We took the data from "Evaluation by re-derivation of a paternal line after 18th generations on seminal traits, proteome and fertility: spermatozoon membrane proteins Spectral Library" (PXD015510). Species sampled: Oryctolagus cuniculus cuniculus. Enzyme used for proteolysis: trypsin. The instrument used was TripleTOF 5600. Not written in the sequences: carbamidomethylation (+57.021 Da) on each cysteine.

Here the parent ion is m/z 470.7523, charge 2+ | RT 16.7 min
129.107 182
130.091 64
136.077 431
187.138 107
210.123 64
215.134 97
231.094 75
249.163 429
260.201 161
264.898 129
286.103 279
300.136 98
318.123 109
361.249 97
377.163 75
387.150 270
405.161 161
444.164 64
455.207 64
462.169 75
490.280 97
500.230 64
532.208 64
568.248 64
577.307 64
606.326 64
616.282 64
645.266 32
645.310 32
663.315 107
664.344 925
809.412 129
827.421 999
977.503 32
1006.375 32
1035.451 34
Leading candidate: IYSSETIK - 98%
Modifications: none | Formula: C42H69N9O15 | Calculated monoisotopic mass: 939.4913 Da | Precursor mass error: -1.3 ppm | Intensity explained: 58% | Backbone bonds with an ion: 5 of 7 | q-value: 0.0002 | From protein: Unconventional myosin-VI (MYO6, G1U2A2) | Observed mass: 939.490 Da | Stretches of unproven order: I7-K8
Peak assignments:
136.08 → imm Y
249.16 → a2
260.20 → y2
361.25 → y3
490.28 → y4
663.32 → b6-H2O
664.34 → y6
809.41 → y7-H2O
827.42 → y7